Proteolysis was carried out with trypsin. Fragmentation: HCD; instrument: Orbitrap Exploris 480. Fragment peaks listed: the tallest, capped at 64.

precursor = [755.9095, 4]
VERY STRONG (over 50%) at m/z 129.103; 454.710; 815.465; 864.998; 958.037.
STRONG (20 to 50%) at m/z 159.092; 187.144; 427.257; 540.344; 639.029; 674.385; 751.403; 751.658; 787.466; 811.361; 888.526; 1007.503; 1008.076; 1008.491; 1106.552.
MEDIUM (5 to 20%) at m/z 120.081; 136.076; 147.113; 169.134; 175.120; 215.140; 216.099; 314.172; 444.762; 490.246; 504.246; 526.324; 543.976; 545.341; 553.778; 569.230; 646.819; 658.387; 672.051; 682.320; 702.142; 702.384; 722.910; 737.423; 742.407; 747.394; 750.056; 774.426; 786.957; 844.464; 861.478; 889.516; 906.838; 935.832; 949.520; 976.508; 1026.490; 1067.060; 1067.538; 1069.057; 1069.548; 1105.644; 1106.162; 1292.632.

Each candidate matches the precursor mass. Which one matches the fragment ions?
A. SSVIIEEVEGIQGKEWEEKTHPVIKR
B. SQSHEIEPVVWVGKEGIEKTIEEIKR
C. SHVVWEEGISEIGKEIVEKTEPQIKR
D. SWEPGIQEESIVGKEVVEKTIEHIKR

Option: B; peptide: SQSHEIEPVVWVGKEGIEKTIEEIKR.

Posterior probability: 99%
Peak labels:
159.092: imm. W
175.120: y1
187.144: TI-28 internal
215.140: TI internal
216.099: b2
444.762: y7^2
454.710: b8^2
504.246: b9^2
543.976: y14^3
545.341: y4
553.778: b10^2
569.230: b5
639.029: y16^3
646.819: b11^2
658.387: y11^2
672.051: y17^3
674.385: y5
682.320: b6
722.910: y12^2
737.423: y19^3
751.403: parent-18^4
751.658: parent-17^4
786.957: y13^2
787.466: y6
811.361: b7
815.465: y14^2
864.998: y15^2
888.526: y7
906.838: y23^3
935.832: y24^3
949.520: b25^3
958.037: y16^2
1067.060: b19^2
1105.644: y19^2
1106.552: b10
1292.632: b11